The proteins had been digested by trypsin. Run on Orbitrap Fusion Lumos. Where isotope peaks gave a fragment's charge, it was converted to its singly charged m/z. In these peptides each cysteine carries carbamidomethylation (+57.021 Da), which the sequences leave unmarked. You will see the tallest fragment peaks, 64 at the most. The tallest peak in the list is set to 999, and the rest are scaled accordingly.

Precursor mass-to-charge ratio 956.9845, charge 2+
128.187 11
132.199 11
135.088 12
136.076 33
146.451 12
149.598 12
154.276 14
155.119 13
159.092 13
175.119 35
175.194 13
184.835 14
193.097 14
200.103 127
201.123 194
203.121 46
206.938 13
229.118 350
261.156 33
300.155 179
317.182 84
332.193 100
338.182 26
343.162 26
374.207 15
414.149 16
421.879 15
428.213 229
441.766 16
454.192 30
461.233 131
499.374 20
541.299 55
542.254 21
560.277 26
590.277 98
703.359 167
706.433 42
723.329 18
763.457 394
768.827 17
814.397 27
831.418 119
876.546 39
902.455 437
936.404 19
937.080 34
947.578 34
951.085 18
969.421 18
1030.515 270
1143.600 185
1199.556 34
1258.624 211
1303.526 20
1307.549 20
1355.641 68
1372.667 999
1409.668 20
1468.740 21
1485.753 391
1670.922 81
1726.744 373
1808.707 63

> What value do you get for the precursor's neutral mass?
1911.954 Da, calculated as (m/z − 1.00728) × 2.

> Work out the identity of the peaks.
- 200.103: int AQ
- 201.123: a2
- 229.118: b2
- 261.156: y2
- 300.155: b3
- 332.193: y3
- 343.162: int IND
- 428.213: b4
- 461.233: y4
- 541.299: b5
- 590.277: y5
- 703.359: y6
- 814.397: y7-NH3
- 831.418: y7
- 902.455: y8
- 1030.515: y9
- 1143.600: y10
- 1258.624: y11
- 1355.641: y12-NH3
- 1372.667: y12
- 1485.753: y13

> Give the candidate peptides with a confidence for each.
DLAQINDLQAQLEEANK - high

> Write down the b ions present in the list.
b2, b3, b4 and b5.

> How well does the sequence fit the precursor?
The m/z calculates to 956.9842, so the error is +0.3 ppm.